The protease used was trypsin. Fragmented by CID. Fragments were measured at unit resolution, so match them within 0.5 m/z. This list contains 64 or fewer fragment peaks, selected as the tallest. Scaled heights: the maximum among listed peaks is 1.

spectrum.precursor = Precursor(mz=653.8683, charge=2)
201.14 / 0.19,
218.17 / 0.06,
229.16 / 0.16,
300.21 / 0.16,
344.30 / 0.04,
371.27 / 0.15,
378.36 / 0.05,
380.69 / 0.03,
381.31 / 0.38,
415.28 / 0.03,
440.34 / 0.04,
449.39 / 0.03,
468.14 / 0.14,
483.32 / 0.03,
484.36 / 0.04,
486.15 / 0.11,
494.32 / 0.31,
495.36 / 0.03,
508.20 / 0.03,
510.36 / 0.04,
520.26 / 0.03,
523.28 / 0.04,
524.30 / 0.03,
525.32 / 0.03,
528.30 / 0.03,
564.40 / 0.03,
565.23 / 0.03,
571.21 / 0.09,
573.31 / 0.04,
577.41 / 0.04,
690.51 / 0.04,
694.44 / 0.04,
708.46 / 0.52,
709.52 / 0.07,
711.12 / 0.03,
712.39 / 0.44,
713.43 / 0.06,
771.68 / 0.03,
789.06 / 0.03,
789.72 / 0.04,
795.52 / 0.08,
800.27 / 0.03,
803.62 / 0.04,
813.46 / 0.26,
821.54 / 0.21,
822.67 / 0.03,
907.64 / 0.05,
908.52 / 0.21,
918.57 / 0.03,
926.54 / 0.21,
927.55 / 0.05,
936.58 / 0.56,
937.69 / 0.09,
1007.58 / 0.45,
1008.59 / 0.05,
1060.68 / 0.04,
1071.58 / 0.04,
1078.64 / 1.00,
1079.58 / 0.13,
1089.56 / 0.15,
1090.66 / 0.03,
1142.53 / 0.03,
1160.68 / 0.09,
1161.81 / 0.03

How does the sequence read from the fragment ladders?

Taking the precursor at m/z 653.8683 with its charge of 2+, we get a neutral mass of 1305.722 Da.

y series | from C-terminus | start H2O + H+ (19.018):
y2 218.17: +199.15 = a gap that fits A + K/Q (order open)
y3 381.31: +163.14 = Y
y4 494.32: +113.01 = L/I
y6 708.46: +214.14 = a gap that fits D + V, or L/I + T (order open)
y7 821.54: +113.08 = L/I
y8 936.58: +115.04 = D
y9 1007.58: +71.00 = A
y10 1078.64: +71.06 = A
Interval from the last y ion to the full peptide (MH+): 228.09 = a gap that fits D + L/I, or E + V, or M + P, or N + N (order open)

b ladder (N-terminus first), start = proton (1.007):
b2 229.16: +228.15 = a gap that fits D + L/I, or E + V, or M + P, or N + N (order open)
b3 300.21: +71.05 = A
b4 371.27: +71.06 = A
b5 486.15: +114.88 = D
b7 712.39: +226.24 = a gap that fits E + P, or L/I + L/I (order open)
b8 813.46: +101.07 = T
b9 926.54: +113.08 = L/I
b10 1089.56: +163.02 = Y
b11 1160.68: +71.12 = A
Last b ion to whole peptide (MH+, less water): 128.04 = K/Q

Between the cleavages of b 712.39 and y 708.46, by the precursor mass: 113.11 = L/I

That gives {228.15}AADLLTLYA(K/Q); these steps do not settle the rest. Read L as L or I.

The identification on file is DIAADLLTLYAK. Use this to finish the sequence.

DI accounts for the 228.15 gap (calc. 228.111).
Its calculated mass is 1305.718 Da, and the precursor gives 1305.722.

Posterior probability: 99%
Explained peaks: a2 or y2-17 (201.14); y2 (218.17); b2 (229.16); b3 (300.21); b4 (371.27); y3 (381.31); b5-18 (468.14); b5 (486.15); y4 (494.32); y4 iso1 (495.36); y5-18 (577.41); y6-18 (690.51); b7-18 (694.44); y6 (708.46); y6 iso1 (709.52); b7 (712.39); b7 iso1 (713.43); b8-18 (795.52); y7-18 (803.62); b8 (813.46); y7 (821.54); y7 iso1 (822.67); b9-18 (908.52); y8-18 (918.57); b9 (926.54); b9 iso1 (927.55); y8 (936.58); y8 iso1 (937.69); y9 (1007.58); y9 iso1 (1008.59); y10-18 (1060.68); b10-18 (1071.58); y10 (1078.64); y10 iso1 (1079.58); b10 (1089.56); b10 iso1 (1090.66); b11 (1160.68); b11 iso1 (1161.81)